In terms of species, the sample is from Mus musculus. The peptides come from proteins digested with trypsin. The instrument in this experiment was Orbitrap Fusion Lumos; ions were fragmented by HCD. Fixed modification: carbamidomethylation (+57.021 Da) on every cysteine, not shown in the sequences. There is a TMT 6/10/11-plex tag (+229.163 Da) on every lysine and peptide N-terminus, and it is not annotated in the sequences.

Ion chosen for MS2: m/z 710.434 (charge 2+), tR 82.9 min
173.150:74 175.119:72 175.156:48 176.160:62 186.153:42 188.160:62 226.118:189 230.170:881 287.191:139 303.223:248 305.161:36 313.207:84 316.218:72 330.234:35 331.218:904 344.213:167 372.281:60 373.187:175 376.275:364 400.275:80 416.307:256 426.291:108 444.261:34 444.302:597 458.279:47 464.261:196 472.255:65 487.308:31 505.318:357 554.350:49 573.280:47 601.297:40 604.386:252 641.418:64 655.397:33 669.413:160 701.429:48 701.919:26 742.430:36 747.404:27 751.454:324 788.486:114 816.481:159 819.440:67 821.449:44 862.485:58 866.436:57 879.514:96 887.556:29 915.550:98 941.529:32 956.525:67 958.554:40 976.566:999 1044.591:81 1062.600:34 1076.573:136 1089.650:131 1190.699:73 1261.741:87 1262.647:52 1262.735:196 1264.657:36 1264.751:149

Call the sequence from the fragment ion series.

The precursor ion (m/z 710.434, charge 2+) has a neutral mass of 1418.853 Da.

y series | from C-terminus | start H2O + H+ (19.018):
y1 376.275: +357.257 = K(+229.16)
y2 505.318: +129.043 = E
y3 604.386: +99.068 = V
y4 751.454: +147.068 = F
y5 879.514: +128.060 = Q
y6 976.566: +97.052 = P
y7 1089.650: +113.084 = L/I
From: last y ion; to: whole peptide (MH+); difference: 330.21 = T with the terminal +229.16

b series, N-terminal residue first, counted from a proton (1.007):
b1 331.218: +330.211 = T with the terminal +229.16
b2 444.302: +113.084 = L/I
b4 669.413: +225.111 = a gap that may be P + Q (this step gives no order)
b5 816.481: +147.068 = F
b6 915.550: +99.069 = V
b7 1044.591: +129.041 = E
From: last b ion; to: whole peptide (MH+ - H2O); difference: 357.26 = K(+229.16)

Peptide matched to the spectrum: TLPQFVEK, computed mass 1418.854 Da. The ladders do not distinguish L from I.

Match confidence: 99%
Peaks accounted for:
376.28  y1 +K
505.32  y2 +E
604.39  y3 +V
751.45  y4 +F
879.51  y5 +Q
976.57  y6 +P
1089.65  y7 +L
331.22  b1 +T
444.30  b2 +L
669.41  b4 +PQ
816.48  b5 +F
915.55  b6 +V
1044.59  b7 +E
487.31  y2-H2O
862.49  y5-NH3
958.55  y6-H2O
426.29  b2-H2O
303.22  a1
416.31  a2
641.42  a4
788.49  a5
887.56  a6
701.43  parent-H2O++
701.92  parent-NH3++
226.12  int(PQ)
373.19  int(PQF)
472.26  int(PQFV)
601.30  int(PQFVE)
230.17  cleaved tag